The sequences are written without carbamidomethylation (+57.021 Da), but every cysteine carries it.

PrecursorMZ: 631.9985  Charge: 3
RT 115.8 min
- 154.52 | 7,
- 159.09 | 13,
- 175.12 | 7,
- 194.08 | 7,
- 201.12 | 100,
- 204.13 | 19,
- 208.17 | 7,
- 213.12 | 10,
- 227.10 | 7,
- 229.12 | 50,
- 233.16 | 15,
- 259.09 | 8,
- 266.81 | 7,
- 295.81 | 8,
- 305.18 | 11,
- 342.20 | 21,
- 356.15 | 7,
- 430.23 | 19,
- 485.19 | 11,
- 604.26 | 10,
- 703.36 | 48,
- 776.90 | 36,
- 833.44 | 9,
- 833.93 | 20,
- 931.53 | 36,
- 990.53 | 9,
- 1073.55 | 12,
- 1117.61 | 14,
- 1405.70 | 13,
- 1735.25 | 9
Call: DLLFGSGSWPRPYLTGK, very likely
Formula: C89H132N22O24 | Calculated monoisotopic mass: 1892.9785 Da | Bond coverage: 7 of 16 | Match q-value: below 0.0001 | Protein's organism: Homo sapiens | Precursor neutral mass: 1892.974 Da | Stretches of unproven order: D1-L2, G5-S8, P10-L14, G16-K17
Explained peaks: 159.09 is imm(W) | 201.12 is a2 | 204.13 is y2 | 229.12 is b2 | 305.18 is y3 | 342.20 is b3 | 703.36 is y13^2+ | 776.90 is y14^2+ | 833.44 is y15^2+ | 931.53 is y8 | 1117.61 is y9

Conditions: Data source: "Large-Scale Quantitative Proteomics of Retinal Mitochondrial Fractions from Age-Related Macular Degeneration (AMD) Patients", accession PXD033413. The sample was obtained from Homo sapiens. Sample details: material: retinal pigment epithelium, organelle-enriched fraction; clinical group: no AMD (Minnesota Grading System stage 1). The digesting enzyme was trypsin. Acquisition instrument: Orbitrap Fusion Lumos.